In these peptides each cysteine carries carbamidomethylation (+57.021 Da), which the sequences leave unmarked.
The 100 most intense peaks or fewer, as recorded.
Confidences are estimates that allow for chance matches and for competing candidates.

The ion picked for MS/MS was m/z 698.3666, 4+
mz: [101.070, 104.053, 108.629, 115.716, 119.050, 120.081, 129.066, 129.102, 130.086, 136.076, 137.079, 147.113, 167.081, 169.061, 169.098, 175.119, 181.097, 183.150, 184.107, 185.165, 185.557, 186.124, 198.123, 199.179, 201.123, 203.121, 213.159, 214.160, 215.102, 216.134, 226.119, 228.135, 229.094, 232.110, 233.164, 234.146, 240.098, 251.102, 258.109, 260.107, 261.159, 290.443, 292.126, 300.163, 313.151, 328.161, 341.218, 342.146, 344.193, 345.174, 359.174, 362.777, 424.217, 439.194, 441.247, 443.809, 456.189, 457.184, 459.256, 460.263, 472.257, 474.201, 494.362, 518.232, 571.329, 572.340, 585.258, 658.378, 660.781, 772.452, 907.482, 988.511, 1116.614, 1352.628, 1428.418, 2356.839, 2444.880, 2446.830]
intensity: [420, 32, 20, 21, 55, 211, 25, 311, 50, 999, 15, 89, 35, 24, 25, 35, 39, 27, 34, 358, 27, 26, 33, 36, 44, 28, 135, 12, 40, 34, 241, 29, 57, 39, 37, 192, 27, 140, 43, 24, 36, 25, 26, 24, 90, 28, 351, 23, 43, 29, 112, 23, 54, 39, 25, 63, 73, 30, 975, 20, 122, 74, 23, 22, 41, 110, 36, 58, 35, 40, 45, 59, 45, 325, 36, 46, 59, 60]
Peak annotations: 136.076 Imm-Y, 459.256 y4, 101.070 Imm-Q, 185.165 a2, 341.218 b3, 129.102 y1-H2O, 226.119 int(PQ), 234.146 y2, 213.159 b2, 472.257 b4, 359.174 int(VQM), 572.340 y5, 313.151 int(PQS), 147.113 y1, 474.201 int(QMVD), 988.511 y9, 229.094 int(GGN), 130.086 y1-NH3, 907.482 y17++, 1116.614 y10, 201.123 int(SL), 344.193 y3-H2O, 258.109 int(EQ), 571.329 b5, 215.102 int(VD), 772.452 y7, 232.110 int(QM-CO), 216.134 y2-H2O, 198.123 int(PQ-CO), 104.053 Imm-M, 228.135 int(VQ), 345.174 y3-NH3, 328.161 int(GGNV), 240.098 int(EQ-H2O), 292.126 int(YQ), 441.247 y4-H2O, 260.107 int(QM), 460.263 y4 M+1, 137.079 Imm-Y M+1, 214.160 b2 M+1
Proposed sequence: LVQMVDYQGGNVEQIKDTSLLPQSK
Posterior probability: 99%
Next best: none found
Calculated monoisotopic mass: 2789.4269 Da | Precursor error: +3.7 ppm | Bond coverage: 12 of 24 | Protein: thymidine phosphorylase (FUT82_12420, A0AAE6IV10) | Protein positions: 309-333

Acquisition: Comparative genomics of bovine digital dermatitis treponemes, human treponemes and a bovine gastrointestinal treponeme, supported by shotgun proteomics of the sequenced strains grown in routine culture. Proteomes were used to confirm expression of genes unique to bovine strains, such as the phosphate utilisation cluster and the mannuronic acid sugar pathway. Recorded for this sample: material: cell pellet. The protease used was trypsin. Mass spectrometer: Q Exactive.